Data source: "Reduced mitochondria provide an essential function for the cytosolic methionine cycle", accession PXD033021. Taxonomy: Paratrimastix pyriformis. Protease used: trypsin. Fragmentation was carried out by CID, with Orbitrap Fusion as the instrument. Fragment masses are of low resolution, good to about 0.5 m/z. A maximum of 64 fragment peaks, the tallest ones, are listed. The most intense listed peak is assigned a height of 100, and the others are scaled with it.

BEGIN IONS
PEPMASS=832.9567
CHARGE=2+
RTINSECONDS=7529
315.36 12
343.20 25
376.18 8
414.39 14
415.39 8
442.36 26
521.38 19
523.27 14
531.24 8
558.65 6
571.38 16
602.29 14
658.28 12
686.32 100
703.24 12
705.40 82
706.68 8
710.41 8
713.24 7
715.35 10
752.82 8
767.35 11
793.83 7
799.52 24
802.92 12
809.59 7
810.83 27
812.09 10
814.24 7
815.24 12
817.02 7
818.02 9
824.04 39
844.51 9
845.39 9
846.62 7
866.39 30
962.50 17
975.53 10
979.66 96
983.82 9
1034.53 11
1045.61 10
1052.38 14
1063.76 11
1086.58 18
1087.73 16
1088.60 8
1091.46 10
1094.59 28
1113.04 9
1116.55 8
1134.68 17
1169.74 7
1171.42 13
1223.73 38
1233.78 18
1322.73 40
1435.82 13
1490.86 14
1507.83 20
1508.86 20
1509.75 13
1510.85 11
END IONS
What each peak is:
mz,ion
315.36,a1
343.20,b1
414.39,a2
442.36,b2
531.24,y4
571.38,b3
602.29,y5
686.32,b4
799.52,b5
824.04,parent-H2O++
866.39,y7
962.50,b6 or y8-NH3
979.66,y8
1045.61,b7-H2O
1063.76,b7
1094.59,y9
1116.55,b8-H2O
1134.68,b8
1223.73,y10
1233.78,b9
1322.73,y11
1490.86,b11
Best hit: [TMT6plex]-LVEDLYTAVQER - high, 99%
Modifications: a TMT 6/10/11-plex tag on the N-terminus
Molecular formula: C71[13C]4H122N17[15N]O24
Calculated monoisotopic mass: 1663.8984 Da
Mass error: +0.3 ppm
Explained intensity: 53%
Protein: Uncharacterized protein (PAPYR_5296, A0ABQ8UHS0)
Position in protein: 1432-1443
Species: Paratrimastix pyriformis
Neutral mass: 1663.899 Da